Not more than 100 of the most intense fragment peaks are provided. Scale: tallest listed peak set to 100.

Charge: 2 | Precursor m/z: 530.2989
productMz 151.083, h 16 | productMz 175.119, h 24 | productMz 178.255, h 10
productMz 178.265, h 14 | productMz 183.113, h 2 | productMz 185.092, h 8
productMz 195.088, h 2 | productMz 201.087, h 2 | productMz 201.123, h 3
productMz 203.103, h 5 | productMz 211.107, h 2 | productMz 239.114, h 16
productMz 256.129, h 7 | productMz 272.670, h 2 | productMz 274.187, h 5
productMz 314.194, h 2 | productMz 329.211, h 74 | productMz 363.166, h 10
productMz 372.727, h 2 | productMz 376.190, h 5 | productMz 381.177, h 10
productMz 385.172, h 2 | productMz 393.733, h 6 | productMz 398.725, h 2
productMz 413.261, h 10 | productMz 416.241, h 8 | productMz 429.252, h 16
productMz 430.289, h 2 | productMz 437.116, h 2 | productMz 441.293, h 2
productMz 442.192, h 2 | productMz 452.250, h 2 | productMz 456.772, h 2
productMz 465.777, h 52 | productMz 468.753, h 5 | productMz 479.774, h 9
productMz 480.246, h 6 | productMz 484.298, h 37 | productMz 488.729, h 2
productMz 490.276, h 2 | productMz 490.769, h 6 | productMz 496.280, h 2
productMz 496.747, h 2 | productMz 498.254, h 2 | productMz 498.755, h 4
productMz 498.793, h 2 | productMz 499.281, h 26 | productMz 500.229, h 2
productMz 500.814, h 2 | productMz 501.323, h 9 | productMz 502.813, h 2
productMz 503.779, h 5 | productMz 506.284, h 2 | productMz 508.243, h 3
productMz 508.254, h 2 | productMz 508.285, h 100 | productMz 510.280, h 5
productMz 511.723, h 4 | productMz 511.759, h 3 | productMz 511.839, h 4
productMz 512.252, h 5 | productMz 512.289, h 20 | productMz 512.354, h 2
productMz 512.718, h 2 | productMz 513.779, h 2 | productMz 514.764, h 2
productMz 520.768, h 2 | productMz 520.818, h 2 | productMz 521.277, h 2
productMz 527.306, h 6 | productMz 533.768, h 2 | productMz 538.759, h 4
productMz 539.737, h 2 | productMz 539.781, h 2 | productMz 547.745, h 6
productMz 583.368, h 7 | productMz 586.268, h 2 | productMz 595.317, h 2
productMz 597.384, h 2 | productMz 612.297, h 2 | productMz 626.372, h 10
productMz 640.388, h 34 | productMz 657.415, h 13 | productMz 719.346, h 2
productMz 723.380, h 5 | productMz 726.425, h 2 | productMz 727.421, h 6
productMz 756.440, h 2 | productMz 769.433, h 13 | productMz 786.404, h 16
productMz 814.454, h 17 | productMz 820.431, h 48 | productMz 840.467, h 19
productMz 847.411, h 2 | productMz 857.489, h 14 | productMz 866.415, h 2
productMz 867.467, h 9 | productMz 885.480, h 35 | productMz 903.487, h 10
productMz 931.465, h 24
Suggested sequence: TTAEGVARVR - 0.99
PTMs: none
Elemental formula: C43H78N16O15
Backbone bonds with an ion: 8 of 9
Neutral mass: 1058.583 Da
Order not shown by the fragments: G5-V6
Fragment annotation: 175.12 (y1) | 185.09 (b2-H2O) | 201.09 (internal AE) | 203.10 (b2) | 256.13 (b3-H2O) | 274.19 (y2) | 329.21 (y6^2) | 385.17 (b4-H2O) | 393.73 (y7^2) | 413.26 (y3-NH3) | 429.25 (y8^2) | 430.29 (y3) | 442.19 (b5-H2O) | 479.77 (y9^2) | 484.30 (y4-NH3) | 501.32 (y4) | 583.37 (y5-NH3) | 612.30 (b7-H2O) | 640.39 (y6-NH3) | 657.42 (y6) | 769.43 (y7-NH3) | 786.40 (b8) | 840.47 (y8-NH3) | 857.49 (y8) | 867.47 (b9-H2O) | 885.48 (b9)

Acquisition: Species: Homo sapiens. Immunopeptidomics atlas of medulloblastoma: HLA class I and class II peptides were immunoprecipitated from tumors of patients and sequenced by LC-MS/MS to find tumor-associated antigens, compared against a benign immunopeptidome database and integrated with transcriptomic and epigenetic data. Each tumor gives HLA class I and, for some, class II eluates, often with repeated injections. Experimental condition: material: brain tumor tissue; clinical group: medulloblastoma; extract: HLA class I immunoprecipitation (W6/32). The spectra come from peptides that were not subjected to protease digestion. Instrument: Orbitrap Fusion Lumos, CID.